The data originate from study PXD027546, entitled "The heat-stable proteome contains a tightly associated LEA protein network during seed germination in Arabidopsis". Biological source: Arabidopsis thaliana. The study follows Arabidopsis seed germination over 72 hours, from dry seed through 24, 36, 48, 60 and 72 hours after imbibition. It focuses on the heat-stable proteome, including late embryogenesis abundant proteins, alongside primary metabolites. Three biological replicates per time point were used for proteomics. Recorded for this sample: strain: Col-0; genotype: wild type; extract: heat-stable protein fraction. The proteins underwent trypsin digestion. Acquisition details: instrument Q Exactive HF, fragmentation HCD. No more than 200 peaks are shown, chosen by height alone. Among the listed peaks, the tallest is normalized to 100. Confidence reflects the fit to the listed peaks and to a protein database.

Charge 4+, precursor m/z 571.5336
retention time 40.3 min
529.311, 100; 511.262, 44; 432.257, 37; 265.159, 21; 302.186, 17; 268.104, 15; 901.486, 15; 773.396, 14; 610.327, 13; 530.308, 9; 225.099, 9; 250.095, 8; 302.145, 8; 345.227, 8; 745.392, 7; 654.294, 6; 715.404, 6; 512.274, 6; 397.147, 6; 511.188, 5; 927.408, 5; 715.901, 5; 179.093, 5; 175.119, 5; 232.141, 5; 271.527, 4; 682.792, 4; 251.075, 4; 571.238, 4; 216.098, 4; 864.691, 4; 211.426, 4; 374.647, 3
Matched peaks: y1 at 175.119; y2 at 232.141; b2-H2O at 250.095; y5²⁺ at 265.159; b2 at 268.104; y3 at 345.227; b3 at 397.147; y4 at 432.257; b4 at 511.188; int. PARAD at 511.262; y5 at 529.311; int. PARADV at 610.327; b12²⁺ at 682.792; y13²⁺ at 715.404; y13²⁺ 13C at 715.901
Rank 1: (+43.01)-SHENIDDPARADVYKPSLGR
Certainty: strong
Alternative assignments: none in contention
Modified residues: carbamylation on the N-terminus; Calculated mass: 2282.1040 Da; Mass error: +0.6 ppm; Explained intensity: 69%; Cleavages seen: 10 of 19; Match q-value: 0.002